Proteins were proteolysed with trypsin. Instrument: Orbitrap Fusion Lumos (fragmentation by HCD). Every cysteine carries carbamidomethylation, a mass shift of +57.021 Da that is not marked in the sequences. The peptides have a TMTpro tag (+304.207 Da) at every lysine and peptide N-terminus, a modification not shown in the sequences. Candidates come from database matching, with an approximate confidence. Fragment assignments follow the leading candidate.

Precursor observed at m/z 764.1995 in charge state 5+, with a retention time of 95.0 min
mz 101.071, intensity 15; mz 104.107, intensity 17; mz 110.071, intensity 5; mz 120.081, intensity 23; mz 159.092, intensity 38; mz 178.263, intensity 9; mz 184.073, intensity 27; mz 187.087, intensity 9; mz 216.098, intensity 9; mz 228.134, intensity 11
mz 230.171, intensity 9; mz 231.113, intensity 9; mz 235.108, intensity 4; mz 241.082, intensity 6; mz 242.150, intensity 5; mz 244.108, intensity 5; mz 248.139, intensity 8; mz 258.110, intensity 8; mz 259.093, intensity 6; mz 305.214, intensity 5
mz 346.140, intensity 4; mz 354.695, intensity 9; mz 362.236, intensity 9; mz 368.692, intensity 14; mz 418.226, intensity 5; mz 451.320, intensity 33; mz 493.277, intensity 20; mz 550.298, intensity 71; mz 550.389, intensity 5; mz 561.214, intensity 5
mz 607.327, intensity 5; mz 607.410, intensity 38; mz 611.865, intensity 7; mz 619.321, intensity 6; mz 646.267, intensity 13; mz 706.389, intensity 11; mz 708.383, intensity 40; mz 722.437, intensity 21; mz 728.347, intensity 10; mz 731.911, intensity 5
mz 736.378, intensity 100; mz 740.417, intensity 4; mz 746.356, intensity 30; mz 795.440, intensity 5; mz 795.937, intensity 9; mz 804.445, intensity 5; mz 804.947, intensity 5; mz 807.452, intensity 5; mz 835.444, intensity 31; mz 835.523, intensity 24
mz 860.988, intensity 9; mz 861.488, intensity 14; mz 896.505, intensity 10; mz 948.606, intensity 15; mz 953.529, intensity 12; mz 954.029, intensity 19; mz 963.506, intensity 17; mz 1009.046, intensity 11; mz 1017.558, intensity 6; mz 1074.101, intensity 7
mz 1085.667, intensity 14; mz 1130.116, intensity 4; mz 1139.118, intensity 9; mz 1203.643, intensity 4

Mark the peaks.
- 101.071: immonium Q
- 110.071: immonium H
- 120.081: immonium F
- 159.092: immonium W
- 216.098: SQ internal
- 228.134: VQ internal
- 235.108: FS internal
- 241.082: EE-H2O internal
- 242.150: LQ internal
- 244.108: GW internal
- 258.110: QE internal
- 259.093: EE internal
- 305.214: cleaved tag
- 362.236: b1
- 451.320: y1
- 493.277: b2
- 550.298: b3
- 550.389: y2
- 607.410: y3
- 611.865: y8++
- 708.383: a4
- 722.437: y4
- 736.378: b4
- 740.417: y10++
- 795.440: y11-H2O++
- 795.937: y11-NH3++
- 804.445: y11++
- 804.947: y11++ iso1
- 807.452: a5
- 835.444: b5
- 835.523: y5
- 860.988: y12++
- 861.488: y12++ iso1
- 896.505: y13++
- 948.606: y6
- 953.529: y14++
- 954.029: y14++ iso1
- 963.506: b6
- 1009.046: y15-NH3++
- 1017.558: y15++
- 1074.101: y16++
- 1085.667: y7
- 1130.116: y17-NH3++

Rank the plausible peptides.
#1 GMGWVQFSSQEELQNALQQEHHIIDGVK	0.99